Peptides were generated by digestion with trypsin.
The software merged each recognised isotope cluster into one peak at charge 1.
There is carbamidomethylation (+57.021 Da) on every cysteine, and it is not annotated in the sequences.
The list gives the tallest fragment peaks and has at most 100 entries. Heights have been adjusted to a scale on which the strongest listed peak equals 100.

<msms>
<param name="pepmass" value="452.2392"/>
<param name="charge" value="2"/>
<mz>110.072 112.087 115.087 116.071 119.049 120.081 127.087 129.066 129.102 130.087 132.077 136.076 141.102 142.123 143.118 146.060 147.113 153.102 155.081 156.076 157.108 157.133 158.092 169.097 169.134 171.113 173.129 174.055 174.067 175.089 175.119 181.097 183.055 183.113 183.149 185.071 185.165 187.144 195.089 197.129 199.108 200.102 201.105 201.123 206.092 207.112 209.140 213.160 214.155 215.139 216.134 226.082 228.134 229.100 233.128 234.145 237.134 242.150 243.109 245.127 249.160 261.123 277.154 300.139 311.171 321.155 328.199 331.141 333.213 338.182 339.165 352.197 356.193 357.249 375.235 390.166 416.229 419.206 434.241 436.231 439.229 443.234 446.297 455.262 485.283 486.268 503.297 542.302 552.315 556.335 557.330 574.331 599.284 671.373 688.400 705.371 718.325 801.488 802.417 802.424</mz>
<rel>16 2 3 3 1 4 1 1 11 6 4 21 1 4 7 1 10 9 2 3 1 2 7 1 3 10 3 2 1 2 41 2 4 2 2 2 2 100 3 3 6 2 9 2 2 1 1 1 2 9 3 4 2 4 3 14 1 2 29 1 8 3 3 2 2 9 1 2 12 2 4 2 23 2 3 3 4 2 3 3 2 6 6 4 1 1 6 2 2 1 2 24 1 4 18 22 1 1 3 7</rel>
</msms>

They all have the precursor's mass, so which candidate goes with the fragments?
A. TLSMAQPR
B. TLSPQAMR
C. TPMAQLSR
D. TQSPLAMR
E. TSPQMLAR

Answer C: TPMAQLSR.

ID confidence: 99%
Marked peaks: 112.09 imm. R-NH3, 157.11 y1-H2O+, 158.09 y1-NH3+, 171.11 a2+, 175.12 y1+, 181.10 b2-H2O+, 199.11 b2+, 245.13 y2-NH3+, 300.14 internal PMA, 331.14 internal MAQ, 375.24 y3+, 443.23 precursor-H2O++, 485.28 y4-H2O+, 486.27 y4-NH3+, 503.30 y4+, 574.33 y5+, 705.37 y6+, 802.42 y7+